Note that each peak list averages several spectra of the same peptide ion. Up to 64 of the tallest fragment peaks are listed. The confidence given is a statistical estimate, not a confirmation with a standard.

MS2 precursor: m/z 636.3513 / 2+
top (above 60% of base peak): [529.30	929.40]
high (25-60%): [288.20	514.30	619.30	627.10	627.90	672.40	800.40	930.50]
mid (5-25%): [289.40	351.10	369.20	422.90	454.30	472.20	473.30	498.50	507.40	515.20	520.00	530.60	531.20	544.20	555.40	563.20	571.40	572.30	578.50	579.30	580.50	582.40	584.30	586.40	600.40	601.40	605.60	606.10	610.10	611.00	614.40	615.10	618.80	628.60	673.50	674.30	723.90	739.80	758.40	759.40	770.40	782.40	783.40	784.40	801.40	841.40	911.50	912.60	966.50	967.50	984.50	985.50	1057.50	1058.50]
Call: TLKEQGTPEIR (near certain)
PTMs: none; Theoretical neutral mass: 1270.6881 Da; Intensity explained: 61%; Protein: Deoxyribose-phosphate aldolase (deoC, P0A6L0); Order not fixed by the main ion series: T1-L2, G6-T7, P8-E9, I10-R11
Annotation: y2 +IR = 288.20 | y4 +PE = 514.30 | y6 +GT = 672.40 | y7 +Q = 800.40 | y8 +E = 929.40 | y9 +K = 1057.50 | y9²⁺ = 529.30 | b4 = 472.20 | b5 +Q = 600.40 | b7 +GT = 758.40 | b9 +PE = 984.50 | y7-H2O = 782.40 | y7-NH3 = 783.40 | b4-H2O = 454.30 | b5-H2O = 582.40 | b9-H2O = 966.50 | precursor-H2O²⁺ = 627.10 | b4+i = 473.30 | y4+i = 515.20 | y6+i = 673.50 | b7+i = 759.40 | y7-NH3+i = 784.40 | y7+i = 801.40 | y8+i = 930.50 | b9+i = 985.50 | y9+i = 1058.50

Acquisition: The material is from Escherichia coli. Precursors were fragmented using CID. MS2 resolution: low (0.5 m/z tolerance).